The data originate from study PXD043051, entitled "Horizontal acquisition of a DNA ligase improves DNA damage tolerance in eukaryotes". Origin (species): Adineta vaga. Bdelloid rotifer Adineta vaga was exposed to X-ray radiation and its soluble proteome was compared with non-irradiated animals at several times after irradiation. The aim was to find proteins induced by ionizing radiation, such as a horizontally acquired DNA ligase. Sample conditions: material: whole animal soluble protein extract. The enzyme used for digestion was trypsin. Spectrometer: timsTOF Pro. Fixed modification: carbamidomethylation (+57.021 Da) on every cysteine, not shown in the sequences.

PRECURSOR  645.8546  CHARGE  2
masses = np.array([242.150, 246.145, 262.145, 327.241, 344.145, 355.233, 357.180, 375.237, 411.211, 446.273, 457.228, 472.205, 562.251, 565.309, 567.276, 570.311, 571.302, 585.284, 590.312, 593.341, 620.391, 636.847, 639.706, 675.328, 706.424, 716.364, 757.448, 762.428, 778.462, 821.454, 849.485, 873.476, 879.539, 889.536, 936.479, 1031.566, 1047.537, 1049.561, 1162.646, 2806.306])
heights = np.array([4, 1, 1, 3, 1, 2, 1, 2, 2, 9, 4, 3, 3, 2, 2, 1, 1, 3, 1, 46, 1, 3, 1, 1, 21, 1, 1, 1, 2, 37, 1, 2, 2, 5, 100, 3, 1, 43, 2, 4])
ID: GALIDDIFALSR
Assignment confidence: secure, 99%
Calculated monoisotopic mass: 1289.6980 Da; Error: -2.6 ppm; Bond coverage: 8 of 11
Matched peaks: [(242.150, "b3"), (327.241, "a4"), (344.145, "internal IDD"), (355.233, "b4"), (375.237, "y3"), (446.273, "y4"), (457.228, "internal LIDD"), (567.276, "b6-H2O"), (585.284, "b6"), (593.341, "y5"), (636.847, "p-H2O(2+)"), (706.424, "y6"), (821.454, "y7"), (936.479, "y8"), (1031.566, "y9-H2O"), (1049.561, "y9"), (1162.646, "y10")]